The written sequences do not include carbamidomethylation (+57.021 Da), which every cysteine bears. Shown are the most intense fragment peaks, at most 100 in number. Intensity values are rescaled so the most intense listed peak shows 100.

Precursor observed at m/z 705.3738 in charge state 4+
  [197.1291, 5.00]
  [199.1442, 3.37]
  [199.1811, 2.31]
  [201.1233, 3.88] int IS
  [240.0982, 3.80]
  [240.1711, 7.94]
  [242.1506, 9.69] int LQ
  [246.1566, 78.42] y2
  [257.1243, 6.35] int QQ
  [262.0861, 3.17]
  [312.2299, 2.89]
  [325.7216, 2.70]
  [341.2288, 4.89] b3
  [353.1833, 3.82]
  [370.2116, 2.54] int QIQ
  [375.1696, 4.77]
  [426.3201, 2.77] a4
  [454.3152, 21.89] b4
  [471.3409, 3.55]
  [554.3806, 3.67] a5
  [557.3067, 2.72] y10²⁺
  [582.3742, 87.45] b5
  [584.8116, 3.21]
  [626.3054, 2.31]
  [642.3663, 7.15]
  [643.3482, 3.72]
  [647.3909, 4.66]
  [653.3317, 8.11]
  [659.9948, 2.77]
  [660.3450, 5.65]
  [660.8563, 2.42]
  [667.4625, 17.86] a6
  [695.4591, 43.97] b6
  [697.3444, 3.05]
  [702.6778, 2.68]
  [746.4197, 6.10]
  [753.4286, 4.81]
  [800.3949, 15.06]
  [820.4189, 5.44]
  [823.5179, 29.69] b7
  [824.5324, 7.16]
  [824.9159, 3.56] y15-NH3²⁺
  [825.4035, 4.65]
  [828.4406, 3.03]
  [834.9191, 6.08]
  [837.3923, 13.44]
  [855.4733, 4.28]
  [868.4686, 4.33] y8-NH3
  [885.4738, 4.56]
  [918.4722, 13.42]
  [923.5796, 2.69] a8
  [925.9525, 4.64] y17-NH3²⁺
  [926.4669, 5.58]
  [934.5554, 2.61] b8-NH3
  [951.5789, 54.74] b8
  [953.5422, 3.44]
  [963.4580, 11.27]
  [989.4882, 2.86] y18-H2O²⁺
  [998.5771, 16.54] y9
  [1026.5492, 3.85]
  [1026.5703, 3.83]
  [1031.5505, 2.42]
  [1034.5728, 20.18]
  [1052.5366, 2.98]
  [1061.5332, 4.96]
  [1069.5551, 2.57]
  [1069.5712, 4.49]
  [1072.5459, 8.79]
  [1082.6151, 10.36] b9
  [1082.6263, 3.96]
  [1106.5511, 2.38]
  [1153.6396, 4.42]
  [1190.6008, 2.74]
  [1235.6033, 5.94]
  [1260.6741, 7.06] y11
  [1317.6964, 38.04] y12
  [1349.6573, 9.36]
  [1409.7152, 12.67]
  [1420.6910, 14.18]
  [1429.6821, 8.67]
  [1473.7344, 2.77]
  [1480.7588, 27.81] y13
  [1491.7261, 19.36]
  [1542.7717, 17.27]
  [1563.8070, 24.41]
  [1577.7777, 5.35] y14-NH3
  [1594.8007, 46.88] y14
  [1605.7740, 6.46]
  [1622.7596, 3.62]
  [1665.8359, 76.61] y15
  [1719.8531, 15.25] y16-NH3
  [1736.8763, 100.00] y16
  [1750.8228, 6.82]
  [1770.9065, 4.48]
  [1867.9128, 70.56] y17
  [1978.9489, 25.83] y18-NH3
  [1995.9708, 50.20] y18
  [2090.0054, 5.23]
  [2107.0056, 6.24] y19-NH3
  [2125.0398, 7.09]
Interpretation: RALLQIQQMAANYGFDISRPAIDAR (secure, 99%)
Formula: C123H200N38O36S
Error: -1.7 ppm
Bond coverage: 15 of 24
Taxon: Enterobacter cloacae
Neutral mass: 2817.466 Da
Residues the ladder does not order: R1-L3, I17-D23, A24-R25

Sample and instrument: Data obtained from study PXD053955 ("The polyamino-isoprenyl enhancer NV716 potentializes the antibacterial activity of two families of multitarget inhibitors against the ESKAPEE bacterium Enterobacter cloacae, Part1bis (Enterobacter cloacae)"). Sample species: Enterobacter cloacae. Experimental condition: strain: ATCC 23355; material: cell lysate; extract: streptavidin enrichment of click-labelled proteins. Proteins were proteolysed with trypsin. Tandem mass spectra were obtained on Q Exactive Plus. Fragment peaks have been charge-reduced to 1+ wherever their charge could be determined.